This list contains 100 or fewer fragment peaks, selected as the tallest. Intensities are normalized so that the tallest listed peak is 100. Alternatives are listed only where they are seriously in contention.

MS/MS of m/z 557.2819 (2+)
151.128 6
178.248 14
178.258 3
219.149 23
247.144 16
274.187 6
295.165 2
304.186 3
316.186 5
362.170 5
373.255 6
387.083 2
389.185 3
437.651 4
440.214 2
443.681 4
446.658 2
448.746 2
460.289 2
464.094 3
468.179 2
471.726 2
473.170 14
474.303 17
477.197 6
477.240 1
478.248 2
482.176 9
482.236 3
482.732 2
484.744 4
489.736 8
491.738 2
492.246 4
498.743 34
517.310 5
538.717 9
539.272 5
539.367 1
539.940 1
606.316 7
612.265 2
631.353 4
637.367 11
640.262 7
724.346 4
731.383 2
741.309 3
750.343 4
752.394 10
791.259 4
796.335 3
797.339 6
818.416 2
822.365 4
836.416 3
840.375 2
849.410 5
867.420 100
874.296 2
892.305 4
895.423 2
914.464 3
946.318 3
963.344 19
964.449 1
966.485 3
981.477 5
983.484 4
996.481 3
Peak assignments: 219.149 = a2, 247.144 = b2, 274.187 = y2, 362.170 = b3, 373.255 = y3, 474.303 = y4, 477.197 = b4, 489.736 = b8-H2O++, 498.743 = b8++, 612.265 = a5, 637.367 = y5, 640.262 = b5, 741.309 = b6, 752.394 = y6, 822.365 = b7-H2O, 840.375 = b7, 849.410 = y7-H2O, 867.420 = y7, 966.485 = y8, 996.481 = b8
Sequences that fit:
1. FVDDYTVRV: near certain, 99%
Modifications: none | Monoisotopic mass: 1112.5502 Da | Mass error: -0.9 ppm | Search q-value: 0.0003 | From protein: 26S proteasome non-ATPase regulatory subunit 14 (PSMD14, O00487) | Species: Homo sapiens | Measured neutral mass: 1112.549 Da

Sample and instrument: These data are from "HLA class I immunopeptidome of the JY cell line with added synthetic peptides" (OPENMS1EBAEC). Sample species: Homo sapiens. Sample details: strain: JY cell line. Sample preparation did not include digestion with a protease. Fragmented using CID.